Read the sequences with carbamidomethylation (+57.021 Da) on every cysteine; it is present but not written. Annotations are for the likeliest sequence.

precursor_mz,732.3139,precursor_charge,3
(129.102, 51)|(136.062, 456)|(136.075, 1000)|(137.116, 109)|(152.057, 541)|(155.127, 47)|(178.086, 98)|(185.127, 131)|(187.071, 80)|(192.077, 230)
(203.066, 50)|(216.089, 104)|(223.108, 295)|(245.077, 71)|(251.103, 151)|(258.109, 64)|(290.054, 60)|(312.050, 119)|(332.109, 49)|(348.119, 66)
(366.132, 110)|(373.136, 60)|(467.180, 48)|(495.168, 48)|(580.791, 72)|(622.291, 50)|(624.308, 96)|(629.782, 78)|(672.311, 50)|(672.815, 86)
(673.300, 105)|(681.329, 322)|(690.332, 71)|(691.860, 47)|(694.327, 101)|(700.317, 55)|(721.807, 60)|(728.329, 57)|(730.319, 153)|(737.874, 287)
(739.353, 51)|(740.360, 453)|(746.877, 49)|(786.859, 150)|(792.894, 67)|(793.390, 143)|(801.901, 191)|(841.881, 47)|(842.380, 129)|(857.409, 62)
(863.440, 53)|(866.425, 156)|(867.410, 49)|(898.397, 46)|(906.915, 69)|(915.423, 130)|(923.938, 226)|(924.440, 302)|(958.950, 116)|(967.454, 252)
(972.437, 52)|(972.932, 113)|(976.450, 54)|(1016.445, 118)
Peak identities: 136.08 [imm Y] | 185.13 [y_1] | 203.07 [internal-SD] | 223.11 [a_2] | 245.08 [internal-DE] | 251.10 [b_2] | 258.11 [internal-EQ] | 332.11 [internal-SDE] | 348.12 [b_3-H2O] | 366.13 [b_3] | 373.14 [internal-DEQ] | 467.18 [a_4] | 495.17 [b_4] | 580.79 [y_10-H3PO4 2+] | 624.31 [y_11-H3PO4 2+] | 629.78 [y_10 2+] | 673.30 [y_11 2+] | 681.33 [y_12-H3PO4 2+] | 721.81 [y_12-NH3 2+] | 730.32 [y_12 2+] | 737.87 [y_13-H3PO4 2+] | 740.36 [y_6] | 786.86 [y_13 2+] | 801.90 [y_14-H3PO4 2+] | 841.88 [y_14-H2O 2+] | 842.38 [y_14-NH3 2+] | 866.43 [y_15-H3PO4 2+] | 906.92 [y_15-NH3 2+] | 915.42 [y_15 2+] | 923.94 [y_16-H3PO4 2+] | 924.44 [y_16-H3PO4 2+ 13C] | 967.45 [y_17-H3PO4 2+] | 972.93 [y_16 2+] | 1016.45 [y_17 2+]
Rank 1: YSDEQLNSGR[Label:13C(6)15N(4)]QS[Phospho]PSQNER[Label:13C(6)15N(4)]
Confidence: very likely, 95%
Other contenders: -
Modifications: a heavy SILAC label on R10, phosphorylation on S12 and a heavy SILAC label on R18; Theoretical neutral mass: 2193.9191 Da; Error: +0.3 ppm; Share of listed intensity explained: 64%; Backbone bonds with an ion: 10 of 17; Source protein: Adenomatous polyposis coli protein (APC, P25054); Species: Homo sapiens; Precursor neutral mass: 2193.920 Da; Stretches of unproven order: G9-S12, P13-E17

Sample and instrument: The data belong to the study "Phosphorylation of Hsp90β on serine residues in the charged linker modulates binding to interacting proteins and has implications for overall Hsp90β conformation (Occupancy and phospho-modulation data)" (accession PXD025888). The sample was obtained from Homo sapiens. The measurements were made on Orbitrap Fusion.